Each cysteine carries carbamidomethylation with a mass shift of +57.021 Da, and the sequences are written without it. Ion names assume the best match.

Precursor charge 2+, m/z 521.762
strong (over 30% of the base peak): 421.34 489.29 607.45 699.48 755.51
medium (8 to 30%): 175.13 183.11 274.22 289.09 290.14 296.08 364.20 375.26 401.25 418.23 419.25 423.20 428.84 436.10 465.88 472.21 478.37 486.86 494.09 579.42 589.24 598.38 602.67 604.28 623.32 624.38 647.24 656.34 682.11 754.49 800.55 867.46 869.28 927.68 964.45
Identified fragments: y1 +R 175.13 | y2 +V 274.22 | y3 +F 421.34 | y4 +W 607.45 | y5 +F 754.49 | y8(2+) +GGS 478.37 | b4 289.09 | b5 +F 436.10 | b5-H2O 418.23 | b6-H2O 604.28
Ranked matches:
* SGGSFWFVR	very high, 99%
Chemical formula: C50H67N13O12
Share of listed intensity explained: 37%
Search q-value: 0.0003
Observed mass: 1041.509 Da
Residues whose order the peaks leave open: G2-S4

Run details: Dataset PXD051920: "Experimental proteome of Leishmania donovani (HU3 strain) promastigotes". The sample was taken from Leishmania donovani. Recorded for this sample: strain: HU3; material: promastigote cells; time: mid-logarithmic growth phase; medium: RPMI with 10% fetal bovine serum and hemin. Digested with trypsin. What were the spectra measured on? LTQ Orbitrap Velos. Fragment masses are of low resolution, good to about 0.5 m/z.